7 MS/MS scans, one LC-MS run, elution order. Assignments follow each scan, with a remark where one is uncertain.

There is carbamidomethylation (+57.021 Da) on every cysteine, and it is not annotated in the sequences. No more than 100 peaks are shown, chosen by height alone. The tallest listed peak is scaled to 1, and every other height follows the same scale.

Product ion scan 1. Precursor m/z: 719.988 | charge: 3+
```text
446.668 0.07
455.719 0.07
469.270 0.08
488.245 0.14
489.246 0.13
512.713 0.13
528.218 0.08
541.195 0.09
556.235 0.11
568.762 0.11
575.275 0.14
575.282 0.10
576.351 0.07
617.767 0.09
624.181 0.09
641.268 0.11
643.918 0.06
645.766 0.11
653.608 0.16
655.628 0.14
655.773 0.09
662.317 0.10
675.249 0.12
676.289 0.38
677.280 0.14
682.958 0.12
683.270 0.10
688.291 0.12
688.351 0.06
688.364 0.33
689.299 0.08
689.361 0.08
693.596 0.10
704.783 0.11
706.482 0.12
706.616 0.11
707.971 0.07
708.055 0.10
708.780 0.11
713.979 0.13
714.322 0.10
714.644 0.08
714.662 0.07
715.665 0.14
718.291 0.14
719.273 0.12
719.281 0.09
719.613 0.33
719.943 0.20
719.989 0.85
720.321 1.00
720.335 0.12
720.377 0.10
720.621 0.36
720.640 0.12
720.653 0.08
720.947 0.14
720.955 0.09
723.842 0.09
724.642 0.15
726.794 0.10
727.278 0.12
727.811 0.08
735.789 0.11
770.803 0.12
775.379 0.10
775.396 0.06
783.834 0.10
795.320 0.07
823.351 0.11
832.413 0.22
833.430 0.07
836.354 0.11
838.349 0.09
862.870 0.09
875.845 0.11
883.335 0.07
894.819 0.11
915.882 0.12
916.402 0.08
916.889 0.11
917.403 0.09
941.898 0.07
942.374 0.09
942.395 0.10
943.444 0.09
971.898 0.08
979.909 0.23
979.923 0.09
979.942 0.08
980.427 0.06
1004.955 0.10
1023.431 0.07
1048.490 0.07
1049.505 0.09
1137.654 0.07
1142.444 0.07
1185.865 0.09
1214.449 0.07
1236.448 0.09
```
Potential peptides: {"LSQSVY[Phospho]HGASSEGSLSPDTR": "80%", "LSQS[Phospho]VYHGASSEGSLSPDTR": "10%", "LS[Phospho]QSVYHGASSEGSLSPDTR": "5%"}
Localization is not certain.
From protein: Actin-binding protein WASF3 (WASF3, Q9UPY6)
Organism: Homo sapiens
Peak assignments (first sequence): y4 at 488.25; y5 at 575.28; y6 at 688.36; prec-H2O 3+ at 713.98; prec 3+ at 719.99; prec 3+ isotope at 720.32; b14-H2O 2+ at 726.79; y7 at 775.40; b15-NH3 2+ at 783.83; y8 at 832.41; y16-H2O 2+ at 862.87; b18 2+ at 941.90; b18 2+ isotope at 942.40; y9-H2O at 943.44; b9 at 1023.43; y10 at 1048.49

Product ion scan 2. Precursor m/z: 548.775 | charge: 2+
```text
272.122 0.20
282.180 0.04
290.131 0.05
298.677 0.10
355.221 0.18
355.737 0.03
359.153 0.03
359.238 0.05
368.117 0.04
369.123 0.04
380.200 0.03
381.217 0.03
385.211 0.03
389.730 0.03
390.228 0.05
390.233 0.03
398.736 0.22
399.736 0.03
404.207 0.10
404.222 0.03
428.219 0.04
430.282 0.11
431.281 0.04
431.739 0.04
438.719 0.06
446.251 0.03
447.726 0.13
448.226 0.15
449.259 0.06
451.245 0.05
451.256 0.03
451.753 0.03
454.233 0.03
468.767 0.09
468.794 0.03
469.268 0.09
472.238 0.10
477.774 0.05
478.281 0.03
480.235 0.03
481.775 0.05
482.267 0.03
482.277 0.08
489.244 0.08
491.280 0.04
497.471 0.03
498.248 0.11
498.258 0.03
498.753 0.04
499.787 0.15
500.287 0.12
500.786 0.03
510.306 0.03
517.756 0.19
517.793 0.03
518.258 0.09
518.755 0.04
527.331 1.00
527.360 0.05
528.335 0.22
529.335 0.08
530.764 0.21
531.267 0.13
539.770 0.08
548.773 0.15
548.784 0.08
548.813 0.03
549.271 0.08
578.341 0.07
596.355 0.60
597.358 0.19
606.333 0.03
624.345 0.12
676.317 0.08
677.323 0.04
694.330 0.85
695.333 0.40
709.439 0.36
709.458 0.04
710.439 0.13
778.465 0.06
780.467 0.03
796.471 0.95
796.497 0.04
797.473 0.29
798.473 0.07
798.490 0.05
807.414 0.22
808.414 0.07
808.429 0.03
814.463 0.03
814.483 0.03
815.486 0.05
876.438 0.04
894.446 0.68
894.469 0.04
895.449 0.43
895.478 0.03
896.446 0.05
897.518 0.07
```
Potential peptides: {"TTSIS[Phospho]PALAR": "99%"}
Formula: C43H78N13O18P
Calculated monoisotopic mass: 1095.5325 Da
Cleavages seen: 7 of 9
From protein: TRAF2 and NCK-interacting protein kinase (TNIK, Q9UKE5)
Organism: Homo sapiens
Peak assignments: b3-H2O at 272.12; internal PAL at 282.18; b3 at 290.13; y6-H3PO4 2+ at 298.68; y7-H3PO4 2+ at 355.22; y3 at 359.24; b4-H2O at 385.21; y8-H3PO4 2+ at 398.74; y7 2+ at 404.21; y4 at 430.28; y4 isotope at 431.28; y8-H2O 2+ at 438.72; y8 2+ at 447.73; y8 2+ isotope at 448.23; y9-H3PO4 2+ at 449.26; b5-H3PO4 at 472.24; y9-H2O 2+ at 489.24; y9 2+ at 498.25; y9 2+ isotope at 498.75; prec-H3PO4 2+ at 499.79; prec-H3PO4 2+ isotope at 500.29; prec-H3PO4 2+ 2nd isotope at 500.79; y5-NH3 at 510.31; y5 at 527.33; y5 isotope at 528.34; y5 2nd isotope at 529.34; prec-H2O 2+ at 539.77; prec 2+ at 548.77; prec 2+ isotope at 549.27; y6-H3PO4 at 596.36; y6-H3PO4 isotope at 597.36; y6-H2O at 676.32; y6-H2O isotope at 677.32; y6 at 694.33; y6 isotope at 695.33; y7-H3PO4 at 709.44; y7-H3PO4 isotope at 710.44; y8-H3PO4 at 796.47; y8-H3PO4 isotope at 797.47; y8-H3PO4 2nd isotope at 798.47; y7 at 807.41; y7 isotope at 808.41; y8-H2O at 876.44; y8 at 894.45; y8 isotope at 895.45; y8 2nd isotope at 896.45; y9-H3PO4 at 897.52

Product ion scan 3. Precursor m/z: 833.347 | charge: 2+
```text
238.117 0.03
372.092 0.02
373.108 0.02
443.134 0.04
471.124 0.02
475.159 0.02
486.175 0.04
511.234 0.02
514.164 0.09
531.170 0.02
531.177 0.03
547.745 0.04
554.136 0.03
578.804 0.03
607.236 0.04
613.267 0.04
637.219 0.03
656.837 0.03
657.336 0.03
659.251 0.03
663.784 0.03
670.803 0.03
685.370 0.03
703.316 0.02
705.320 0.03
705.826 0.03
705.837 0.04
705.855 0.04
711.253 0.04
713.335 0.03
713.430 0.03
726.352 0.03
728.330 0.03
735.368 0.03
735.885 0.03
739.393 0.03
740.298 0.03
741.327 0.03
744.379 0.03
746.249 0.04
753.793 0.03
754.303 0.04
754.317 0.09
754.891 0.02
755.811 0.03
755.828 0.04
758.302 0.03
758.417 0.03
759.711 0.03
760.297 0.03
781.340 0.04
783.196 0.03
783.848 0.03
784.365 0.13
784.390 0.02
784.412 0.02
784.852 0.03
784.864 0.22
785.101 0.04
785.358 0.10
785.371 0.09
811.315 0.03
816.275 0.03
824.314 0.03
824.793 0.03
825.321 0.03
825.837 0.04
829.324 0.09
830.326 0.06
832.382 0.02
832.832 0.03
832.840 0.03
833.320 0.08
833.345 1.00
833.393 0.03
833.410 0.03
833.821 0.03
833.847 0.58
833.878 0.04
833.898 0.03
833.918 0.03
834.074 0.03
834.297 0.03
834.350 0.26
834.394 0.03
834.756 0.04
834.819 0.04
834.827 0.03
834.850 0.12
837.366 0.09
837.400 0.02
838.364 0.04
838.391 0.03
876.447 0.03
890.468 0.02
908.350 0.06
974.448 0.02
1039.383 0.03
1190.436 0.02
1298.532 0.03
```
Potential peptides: {"SAPAS[Phospho]PTHPGLMS[Phospho]PR": "45%", "SAPASPT[Phospho]HPGLMS[Phospho]PR": "40%"}
Localization is not certain.
From protein: Forkhead box protein K1 (FOXK1, P85037)
Organism: Homo sapiens
Peak assignments (first sequence): b3-H2O at 238.12; y13-H3PO4 2+ at 705.32; y13-H3PO4 2+ isotope at 705.83; y7-H3PO4 at 739.39; y13 2+ at 754.32; prec-H3PO4 2+ at 784.37; b8-H2O at 811.32; b8 at 829.32; b8 isotope at 830.33; prec 2+ at 833.35; y7 at 837.37; y7 isotope at 838.36; y8-H3PO4 at 876.45; b9-H2O at 908.35

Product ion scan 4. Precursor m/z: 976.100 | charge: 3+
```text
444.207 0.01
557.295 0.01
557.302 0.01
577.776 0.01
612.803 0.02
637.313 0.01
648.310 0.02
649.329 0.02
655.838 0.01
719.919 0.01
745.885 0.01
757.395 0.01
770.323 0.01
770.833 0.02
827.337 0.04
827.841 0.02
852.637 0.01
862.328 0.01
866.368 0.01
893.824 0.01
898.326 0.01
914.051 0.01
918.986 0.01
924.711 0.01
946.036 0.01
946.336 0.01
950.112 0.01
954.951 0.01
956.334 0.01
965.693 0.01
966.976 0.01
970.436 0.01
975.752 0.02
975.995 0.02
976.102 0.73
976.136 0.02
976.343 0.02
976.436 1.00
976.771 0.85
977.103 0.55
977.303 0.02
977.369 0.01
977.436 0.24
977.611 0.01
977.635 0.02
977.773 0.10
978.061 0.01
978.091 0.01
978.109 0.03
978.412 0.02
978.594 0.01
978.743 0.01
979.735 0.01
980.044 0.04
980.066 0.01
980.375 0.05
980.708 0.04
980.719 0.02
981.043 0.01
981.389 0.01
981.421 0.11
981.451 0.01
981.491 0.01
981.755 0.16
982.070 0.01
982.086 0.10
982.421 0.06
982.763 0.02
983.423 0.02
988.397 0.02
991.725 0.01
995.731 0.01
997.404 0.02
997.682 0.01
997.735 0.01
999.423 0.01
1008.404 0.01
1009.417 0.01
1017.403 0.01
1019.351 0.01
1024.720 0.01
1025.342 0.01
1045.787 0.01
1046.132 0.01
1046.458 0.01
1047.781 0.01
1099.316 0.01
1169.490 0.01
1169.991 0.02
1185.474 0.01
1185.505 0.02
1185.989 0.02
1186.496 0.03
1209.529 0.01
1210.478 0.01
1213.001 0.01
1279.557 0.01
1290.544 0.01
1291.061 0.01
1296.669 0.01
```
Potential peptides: {"APEAAAAEREEVAY[Phospho]DPEDETILEEAK": "90%"}
Formula: C121H189N30O52P
Calculated monoisotopic mass: 2925.2805 Da
Cleavages seen: 6 of 25
From protein: Death-inducer obliterator 1 (DIDO1, Q9BTC0)
Organism: Homo sapiens
Peak assignments: b12 2+ at 612.80; y11 2+ at 637.31; b13 2+ at 648.31; b15 2+ at 827.34; b15 2+ isotope at 827.84; prec 3+ at 976.10; prec 3+ isotope at 976.44; prec 3+ 2nd isotope at 976.77; prec 3+ 3rd isotope at 977.10; b21 2+ at 1169.49; b21 2+ isotope at 1169.99; y22 2+ at 1279.56; b23 2+ at 1290.54

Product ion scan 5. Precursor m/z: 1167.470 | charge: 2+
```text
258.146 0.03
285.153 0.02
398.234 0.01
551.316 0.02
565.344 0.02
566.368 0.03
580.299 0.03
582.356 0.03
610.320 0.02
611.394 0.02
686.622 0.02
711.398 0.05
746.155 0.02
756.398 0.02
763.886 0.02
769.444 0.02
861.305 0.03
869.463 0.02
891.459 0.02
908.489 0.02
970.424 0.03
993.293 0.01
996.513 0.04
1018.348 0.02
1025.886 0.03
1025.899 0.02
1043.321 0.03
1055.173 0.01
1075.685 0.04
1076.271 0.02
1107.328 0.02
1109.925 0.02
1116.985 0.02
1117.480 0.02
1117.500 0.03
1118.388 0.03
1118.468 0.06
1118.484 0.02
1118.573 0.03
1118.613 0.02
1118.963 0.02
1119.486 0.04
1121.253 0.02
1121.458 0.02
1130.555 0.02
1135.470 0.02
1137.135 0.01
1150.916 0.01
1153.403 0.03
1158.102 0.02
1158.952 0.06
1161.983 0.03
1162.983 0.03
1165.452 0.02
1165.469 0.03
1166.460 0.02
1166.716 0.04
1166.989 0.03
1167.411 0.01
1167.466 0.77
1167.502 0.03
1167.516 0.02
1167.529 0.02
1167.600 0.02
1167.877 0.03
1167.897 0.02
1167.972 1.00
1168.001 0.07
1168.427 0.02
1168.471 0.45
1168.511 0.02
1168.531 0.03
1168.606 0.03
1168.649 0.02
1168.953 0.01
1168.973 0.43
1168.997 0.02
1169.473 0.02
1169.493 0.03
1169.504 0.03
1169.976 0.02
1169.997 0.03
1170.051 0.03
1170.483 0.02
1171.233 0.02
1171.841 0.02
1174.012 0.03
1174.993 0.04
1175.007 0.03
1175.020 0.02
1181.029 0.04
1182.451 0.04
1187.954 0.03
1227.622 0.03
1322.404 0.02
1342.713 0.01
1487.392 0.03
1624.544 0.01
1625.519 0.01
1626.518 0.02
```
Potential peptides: {"NGILAIEGTGSDVDDDM[Oxidation]S[Phospho]GDEK": "90%"}
Formula: C89H145N24O45PS
Calculated monoisotopic mass: 2332.9254 Da
Cleavages seen: 6 of 21
From protein: Ubiquitin carboxyl-terminal hydrolase 9X (USP9X, Q93008)
Organism: Homo sapiens
Peak assignments: y2-H2O at 258.15; b3 at 285.15; b4 at 398.23; b6 at 582.36; b7 at 711.40; b9 at 869.46; b10-H2O at 908.49; b11-NH3 at 996.51; y9 at 1107.33; prec-H3PO4 2+ at 1118.48; prec-NH3 2+ at 1158.95; prec 2+ at 1167.47; b13 at 1227.62

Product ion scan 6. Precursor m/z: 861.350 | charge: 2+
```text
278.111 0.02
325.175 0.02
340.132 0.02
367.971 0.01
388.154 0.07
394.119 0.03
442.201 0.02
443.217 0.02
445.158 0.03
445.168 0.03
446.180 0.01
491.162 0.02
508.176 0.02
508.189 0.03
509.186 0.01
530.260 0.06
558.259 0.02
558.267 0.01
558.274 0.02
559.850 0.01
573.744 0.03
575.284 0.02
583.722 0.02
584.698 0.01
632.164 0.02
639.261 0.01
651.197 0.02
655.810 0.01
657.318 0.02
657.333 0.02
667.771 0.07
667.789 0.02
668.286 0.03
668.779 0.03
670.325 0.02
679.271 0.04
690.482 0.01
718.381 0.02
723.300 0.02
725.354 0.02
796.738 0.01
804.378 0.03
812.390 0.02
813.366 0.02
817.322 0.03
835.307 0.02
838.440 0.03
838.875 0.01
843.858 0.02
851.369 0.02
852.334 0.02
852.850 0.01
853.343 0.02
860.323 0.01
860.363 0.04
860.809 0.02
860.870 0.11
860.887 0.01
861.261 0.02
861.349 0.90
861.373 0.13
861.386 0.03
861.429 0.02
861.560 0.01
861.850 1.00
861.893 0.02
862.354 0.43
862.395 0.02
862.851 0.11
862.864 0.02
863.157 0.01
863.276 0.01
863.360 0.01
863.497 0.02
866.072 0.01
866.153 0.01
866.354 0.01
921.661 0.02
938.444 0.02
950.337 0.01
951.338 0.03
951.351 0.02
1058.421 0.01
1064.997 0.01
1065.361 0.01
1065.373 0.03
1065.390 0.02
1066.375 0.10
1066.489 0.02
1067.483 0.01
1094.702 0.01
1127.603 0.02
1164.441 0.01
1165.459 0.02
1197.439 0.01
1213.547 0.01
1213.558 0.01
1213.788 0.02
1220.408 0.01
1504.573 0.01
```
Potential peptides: {"[Gln->pyro-Glu]-QFEGLVDDCEY[Phospho]KR": "99%"}
Formula: C71H105N18O28PS
Calculated monoisotopic mass: 1720.6804 Da
Cleavages seen: 6 of 12
From protein: Disks large-associated protein 5 (DLGAP5, Q15398)
Organism: Homo sapiens
Peak assignments: b3 at 388.15; b4 at 445.17; a5 at 530.26; b5 at 558.26; y9 2+ at 639.26; b6 at 657.32; y10 2+ at 667.77; y11-H2O 2+ at 723.30; y5-H2O at 817.32; y5 at 835.31; prec-H2O 2+ at 852.33; prec-NH3 2+ at 852.85; y6 at 950.34; y7 at 1065.37; y8 at 1164.44

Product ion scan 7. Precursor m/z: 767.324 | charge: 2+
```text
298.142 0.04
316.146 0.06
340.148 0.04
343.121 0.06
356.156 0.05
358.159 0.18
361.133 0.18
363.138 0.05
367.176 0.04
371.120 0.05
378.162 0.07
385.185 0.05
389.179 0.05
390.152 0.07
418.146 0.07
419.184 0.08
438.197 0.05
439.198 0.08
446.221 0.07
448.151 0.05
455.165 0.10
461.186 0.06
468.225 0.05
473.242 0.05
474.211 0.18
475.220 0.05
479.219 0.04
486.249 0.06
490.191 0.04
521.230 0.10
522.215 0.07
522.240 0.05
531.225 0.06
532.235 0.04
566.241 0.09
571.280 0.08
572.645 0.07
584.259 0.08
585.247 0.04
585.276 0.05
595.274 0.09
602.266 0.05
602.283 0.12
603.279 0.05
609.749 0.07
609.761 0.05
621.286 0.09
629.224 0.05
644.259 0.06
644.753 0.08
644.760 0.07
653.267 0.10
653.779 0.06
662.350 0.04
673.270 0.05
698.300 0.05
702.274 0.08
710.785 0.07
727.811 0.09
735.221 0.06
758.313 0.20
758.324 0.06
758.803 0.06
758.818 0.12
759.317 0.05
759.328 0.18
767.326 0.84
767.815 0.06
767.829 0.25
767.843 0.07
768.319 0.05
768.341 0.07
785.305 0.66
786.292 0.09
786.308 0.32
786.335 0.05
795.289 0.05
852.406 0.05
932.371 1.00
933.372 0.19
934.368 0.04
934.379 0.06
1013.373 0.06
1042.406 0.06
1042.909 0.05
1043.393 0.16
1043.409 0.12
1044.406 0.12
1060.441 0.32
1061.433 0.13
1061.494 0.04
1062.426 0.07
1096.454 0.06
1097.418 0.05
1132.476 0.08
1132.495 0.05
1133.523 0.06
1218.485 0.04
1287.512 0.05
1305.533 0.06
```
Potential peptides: {"LDSSAQFGY[Phospho]YFR": "65%", "LDSSAQFGYY[Phospho]FR": "30%"}
Localization is not certain.
From protein: DNA mismatch repair protein Msh2 (MSH2, P43246)
Organism: Homo sapiens
Peak assignments (first sequence): b3-H2O at 298.14; b3 at 316.15; internal DSSA at 361.13; a5 at 446.22; y3-NH3 at 468.23; b5 at 474.21; y8 2+ at 566.24; b6-H2O at 584.26; b6-NH3 at 585.25; b6 at 602.28; y9 2+ at 609.75; y10-H2O 2+ at 644.26; y10-NH3 2+ at 644.75; y10-H2O 2+ isotope at 644.76; y10 2+ at 653.27; y11-NH3 2+ at 702.27; y11 2+ at 710.79; prec-H2O 2+ at 758.32; prec-NH3 2+ at 758.80; prec 2+ at 767.33; prec 2+ isotope at 767.83; y5 at 785.31; y5 isotope at 786.31; y6 at 932.37; y6 isotope at 933.37; y6 2nd isotope at 934.37; y6 2nd isotope at 934.38; y7-NH3 at 1043.41; y7-NH3 isotope at 1044.41; y7 at 1060.44; y9 at 1218.49; y10-H2O at 1287.51; y10 at 1305.53

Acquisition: In terms of species, the sample is from Homo sapiens. Sample details: strain: HEK293T; material: cell lysate; extract: TiO2 phosphopeptide enrichment. Digest: trypsin.